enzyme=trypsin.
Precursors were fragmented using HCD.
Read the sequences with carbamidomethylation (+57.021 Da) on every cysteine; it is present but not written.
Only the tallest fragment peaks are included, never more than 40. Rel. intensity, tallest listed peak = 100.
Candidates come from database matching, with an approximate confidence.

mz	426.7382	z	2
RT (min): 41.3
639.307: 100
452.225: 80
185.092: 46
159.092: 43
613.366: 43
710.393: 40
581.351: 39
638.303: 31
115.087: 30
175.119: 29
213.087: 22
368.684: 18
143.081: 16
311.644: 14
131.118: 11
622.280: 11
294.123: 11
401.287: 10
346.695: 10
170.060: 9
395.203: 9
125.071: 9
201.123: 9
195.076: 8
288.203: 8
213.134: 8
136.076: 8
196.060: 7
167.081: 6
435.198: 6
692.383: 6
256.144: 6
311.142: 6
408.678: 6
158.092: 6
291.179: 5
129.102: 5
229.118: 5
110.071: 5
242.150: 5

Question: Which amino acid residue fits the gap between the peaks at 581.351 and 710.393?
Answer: The spacing comes out at 129.042. That corresponds to glutamate (E), residue mass 129.043.

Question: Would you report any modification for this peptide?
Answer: Yes, it has carbamylation on the N-terminus.

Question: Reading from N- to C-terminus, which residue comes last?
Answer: R = arginine.

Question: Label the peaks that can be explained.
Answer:
| m/z | ion |
|---|---|
| 175.119 | y1 +R |
| 288.203 | y2 +L |
| 581.351 | y5 +GVH |
| 291.179 | y5^2 |
| 710.393 | y6 +E |
| 143.081 | b1 +[Carbamyl]-V |
| 158.092 | y1-NH3 |
| 692.383 | y6-H2O |
| 346.695 | y6-H2O^2 |
| 115.087 | a1 |
| 110.071 | Imm-H |

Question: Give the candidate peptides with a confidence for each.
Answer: [Carbamyl]-VEGVHLR, probability 85% or something unlisted, probability 15%

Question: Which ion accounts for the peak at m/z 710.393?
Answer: The peak at m/z 710.393 is y6: the last 6 residues (EGVHLR), charge 1+.

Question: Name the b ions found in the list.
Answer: b1.

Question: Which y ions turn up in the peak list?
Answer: y1, y2, y5 and y6.